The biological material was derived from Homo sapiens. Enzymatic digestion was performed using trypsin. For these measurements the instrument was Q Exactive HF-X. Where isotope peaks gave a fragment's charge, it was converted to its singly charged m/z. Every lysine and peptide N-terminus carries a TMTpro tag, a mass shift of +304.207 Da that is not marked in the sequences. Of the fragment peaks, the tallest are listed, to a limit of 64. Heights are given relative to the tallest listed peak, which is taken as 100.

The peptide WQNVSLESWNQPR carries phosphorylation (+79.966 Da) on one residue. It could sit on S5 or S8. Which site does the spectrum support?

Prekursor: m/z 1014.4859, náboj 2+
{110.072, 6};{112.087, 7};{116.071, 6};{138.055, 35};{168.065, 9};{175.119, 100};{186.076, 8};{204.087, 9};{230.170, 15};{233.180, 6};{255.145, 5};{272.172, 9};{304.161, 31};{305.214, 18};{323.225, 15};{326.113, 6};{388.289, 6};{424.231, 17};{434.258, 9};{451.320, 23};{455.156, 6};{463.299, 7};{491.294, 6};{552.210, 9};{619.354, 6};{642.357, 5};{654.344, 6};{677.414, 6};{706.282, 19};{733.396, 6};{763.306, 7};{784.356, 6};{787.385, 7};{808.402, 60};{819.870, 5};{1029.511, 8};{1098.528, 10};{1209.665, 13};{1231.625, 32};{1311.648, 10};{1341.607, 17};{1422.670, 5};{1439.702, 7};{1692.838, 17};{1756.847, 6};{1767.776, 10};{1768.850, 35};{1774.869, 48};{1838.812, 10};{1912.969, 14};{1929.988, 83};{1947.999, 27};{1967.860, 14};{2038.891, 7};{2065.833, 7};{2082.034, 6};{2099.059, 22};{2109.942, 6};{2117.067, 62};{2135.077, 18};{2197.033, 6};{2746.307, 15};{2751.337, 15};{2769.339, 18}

Modification site S5, peptide WQNVS(+79.97)LESWNQPR. Ion evidence (y(6)+ at 787.385 and y(8)+ at 1029.511) fits S5, not S8.

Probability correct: 0.99
Interpreted peaks:
m/z 112.087: R-NH3 immonium
m/z 175.119: y(1)+
m/z 255.145: y(2)-NH3+
m/z 272.172: y(2)+
m/z 305.214: intact tag
m/z 463.299: a(1)+
m/z 491.294: b(1)+
m/z 619.354: b(2)+
m/z 733.396: b(3)+
m/z 787.385: y(6)+
m/z 1029.511: y(8)+
m/z 1098.528: y(9)-H3PO4+
m/z 1311.648: y(11)-H3PO4+
m/z 1439.702: y(12)-H3PO4+